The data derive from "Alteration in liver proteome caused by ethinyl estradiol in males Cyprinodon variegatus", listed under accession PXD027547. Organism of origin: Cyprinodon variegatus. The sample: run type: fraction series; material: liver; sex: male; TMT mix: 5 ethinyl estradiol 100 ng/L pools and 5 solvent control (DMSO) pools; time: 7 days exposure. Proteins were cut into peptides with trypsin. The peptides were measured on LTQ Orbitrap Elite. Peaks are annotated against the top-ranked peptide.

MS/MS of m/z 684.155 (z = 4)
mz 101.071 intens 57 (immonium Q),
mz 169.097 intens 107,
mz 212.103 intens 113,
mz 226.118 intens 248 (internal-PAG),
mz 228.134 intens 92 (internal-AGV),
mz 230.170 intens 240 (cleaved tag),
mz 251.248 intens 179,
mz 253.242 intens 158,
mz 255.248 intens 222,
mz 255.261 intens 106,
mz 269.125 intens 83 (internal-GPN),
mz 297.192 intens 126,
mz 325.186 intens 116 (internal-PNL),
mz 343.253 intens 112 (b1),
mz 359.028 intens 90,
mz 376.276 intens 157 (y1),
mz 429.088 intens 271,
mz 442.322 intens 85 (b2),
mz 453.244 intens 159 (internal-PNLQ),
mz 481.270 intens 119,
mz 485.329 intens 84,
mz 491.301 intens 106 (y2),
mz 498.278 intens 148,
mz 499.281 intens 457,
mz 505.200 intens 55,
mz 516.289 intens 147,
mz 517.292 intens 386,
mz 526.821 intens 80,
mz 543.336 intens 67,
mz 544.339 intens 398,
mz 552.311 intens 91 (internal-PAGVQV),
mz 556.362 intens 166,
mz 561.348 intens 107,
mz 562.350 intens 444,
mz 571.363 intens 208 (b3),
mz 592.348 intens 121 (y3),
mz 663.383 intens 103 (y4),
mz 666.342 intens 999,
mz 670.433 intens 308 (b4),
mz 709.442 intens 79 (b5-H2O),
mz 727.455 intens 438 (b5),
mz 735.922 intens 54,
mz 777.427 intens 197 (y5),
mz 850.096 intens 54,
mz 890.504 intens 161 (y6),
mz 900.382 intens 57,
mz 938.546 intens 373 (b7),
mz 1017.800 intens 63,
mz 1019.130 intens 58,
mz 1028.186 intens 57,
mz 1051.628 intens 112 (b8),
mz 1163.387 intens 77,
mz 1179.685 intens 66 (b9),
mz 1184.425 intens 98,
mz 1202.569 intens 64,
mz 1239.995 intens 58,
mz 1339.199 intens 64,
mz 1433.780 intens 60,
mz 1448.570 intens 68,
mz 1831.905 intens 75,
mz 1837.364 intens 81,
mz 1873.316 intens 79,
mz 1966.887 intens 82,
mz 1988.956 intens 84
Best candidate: (+229.16)-IVEVGPNLQIPAGVQVINATDK(+229.16)
How sure: 0.99
Theoretical neutral mass: 2732.5842 Da | Cleavages seen: 14 of 21 | Source protein: Dihydropyrimidinase (A0A3Q2CQB2) | Organism: Cyprinodon variegatus | Neutral mass: 2732.591 Da | Residues whose order the peaks leave open: P6-N7, I10-V16